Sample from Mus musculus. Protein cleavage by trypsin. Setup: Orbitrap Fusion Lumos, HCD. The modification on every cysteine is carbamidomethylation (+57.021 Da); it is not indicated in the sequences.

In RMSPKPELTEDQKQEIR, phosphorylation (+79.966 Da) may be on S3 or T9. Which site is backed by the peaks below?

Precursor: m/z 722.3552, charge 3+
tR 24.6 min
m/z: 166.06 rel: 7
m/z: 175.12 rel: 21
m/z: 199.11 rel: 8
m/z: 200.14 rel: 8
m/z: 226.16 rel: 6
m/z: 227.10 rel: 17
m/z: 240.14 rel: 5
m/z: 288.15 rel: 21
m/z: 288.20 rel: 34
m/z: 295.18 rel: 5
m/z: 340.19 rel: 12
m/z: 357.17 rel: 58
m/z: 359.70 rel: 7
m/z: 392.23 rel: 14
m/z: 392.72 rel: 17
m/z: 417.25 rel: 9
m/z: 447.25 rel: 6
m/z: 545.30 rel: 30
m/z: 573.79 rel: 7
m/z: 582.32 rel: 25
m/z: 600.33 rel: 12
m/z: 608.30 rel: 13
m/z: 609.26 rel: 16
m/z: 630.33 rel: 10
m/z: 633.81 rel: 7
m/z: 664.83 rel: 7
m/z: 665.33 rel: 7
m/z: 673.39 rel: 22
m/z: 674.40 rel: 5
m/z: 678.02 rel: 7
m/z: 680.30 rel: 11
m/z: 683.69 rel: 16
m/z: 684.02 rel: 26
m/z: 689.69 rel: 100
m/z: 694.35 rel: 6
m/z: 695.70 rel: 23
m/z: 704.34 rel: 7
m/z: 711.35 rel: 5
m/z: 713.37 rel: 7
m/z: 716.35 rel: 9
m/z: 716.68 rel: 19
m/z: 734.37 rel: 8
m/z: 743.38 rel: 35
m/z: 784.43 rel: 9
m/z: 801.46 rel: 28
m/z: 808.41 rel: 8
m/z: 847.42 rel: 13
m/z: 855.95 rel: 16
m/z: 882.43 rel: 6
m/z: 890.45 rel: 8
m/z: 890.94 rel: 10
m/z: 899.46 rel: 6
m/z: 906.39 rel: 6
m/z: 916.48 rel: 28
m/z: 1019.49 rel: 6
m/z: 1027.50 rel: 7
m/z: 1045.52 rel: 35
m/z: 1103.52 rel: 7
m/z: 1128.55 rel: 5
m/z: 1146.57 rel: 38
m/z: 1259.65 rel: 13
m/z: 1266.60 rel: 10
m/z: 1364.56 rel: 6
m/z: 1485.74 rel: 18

Supporting ion data: y12++ at 743.38, y9+ at 1146.57 and y12+ at 1485.74. Fit: S3, not T9. It sits on S3: RMS[+79.9663]PKPELTEDQKQEIR.

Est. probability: 0.99
Annotated peaks:
- 175.12: y1+
- 199.11: internal-PE-CO
- 226.16: internal-PK
- 227.10: internal-PE
- 288.15: b2+
- 288.20: y2+
- 340.19: b6-H3PO4++
- 357.17: b3-H3PO4+
- 392.23: y6-H2O++
- 392.72: y6-NH3++
- 417.25: y3+
- 545.30: y4+
- 573.79: y9++
- 582.32: b5-H3PO4+
- 630.33: y10++
- 633.81: b11-H3PO4++
- 673.39: y5+
- 680.30: b5+
- 689.69: precursor-H3PO4+++
- 716.35: precursor-H2O+++
- 716.68: precursor-NH3+++
- 734.37: y12-H2O++
- 743.38: y12++
- 784.43: y6-NH3+
- 801.46: y6+
- 808.41: b7-H3PO4+
- 855.95: y14++
- 890.45: b15-H3PO4++
- 899.46: y7-NH3+
- 906.39: b7+
- 916.48: y7+
- 1019.49: b8+
- 1027.50: y8-H2O+
- 1045.52: y8+
- 1128.55: y9-H2O+
- 1146.57: y9+
- 1259.65: y10+
- 1266.60: b11-H3PO4+
- 1364.56: b11+
- 1485.74: y12+